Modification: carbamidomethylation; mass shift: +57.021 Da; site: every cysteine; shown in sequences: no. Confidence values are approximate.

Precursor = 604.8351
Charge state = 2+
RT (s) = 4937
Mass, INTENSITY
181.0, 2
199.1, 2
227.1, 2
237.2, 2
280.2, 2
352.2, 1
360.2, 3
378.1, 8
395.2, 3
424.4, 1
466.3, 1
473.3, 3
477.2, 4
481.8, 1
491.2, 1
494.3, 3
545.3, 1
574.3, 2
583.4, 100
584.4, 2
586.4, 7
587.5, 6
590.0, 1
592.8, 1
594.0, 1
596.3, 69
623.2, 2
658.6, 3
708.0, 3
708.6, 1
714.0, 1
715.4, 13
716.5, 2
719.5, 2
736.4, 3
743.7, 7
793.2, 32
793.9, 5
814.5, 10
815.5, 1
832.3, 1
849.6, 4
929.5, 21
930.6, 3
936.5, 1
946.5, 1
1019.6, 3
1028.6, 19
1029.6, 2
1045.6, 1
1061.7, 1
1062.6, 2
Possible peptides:
  (+43.01)-HVDVEIINVK | 0.45
  (+43.01)-HVDVEILNVK | 0.45
These differ only by I and L, which have the same mass.
Fragment annotation for the leading candidate:
parent-H2O^2+	596.3
y8	929.5
y9	1028.6
y6	715.4
y7	814.5
b3-NH3	378.1
y5	586.4
b4-NH3	477.2
b7	849.6
b6	736.4
y4	473.3
y3	360.2
b4	494.3
b3	395.2
y8 13C	930.6
y6 13C	716.5
b1	181.0
b5	623.2
y9 13C	1029.6
y7 13C	815.5

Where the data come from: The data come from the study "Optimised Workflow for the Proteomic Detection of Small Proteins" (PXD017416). The sample analysed here came from Bacillus subtilis subsp. subtilis str. 168. Experimental condition: strain: 168 trp+; material: cells; extract: Lys-C digest; method: LTQ Orbitrap Elite, CID. The technique used to fragment the peptides was CID. MS2 resolution: low (0.5 m/z tolerance).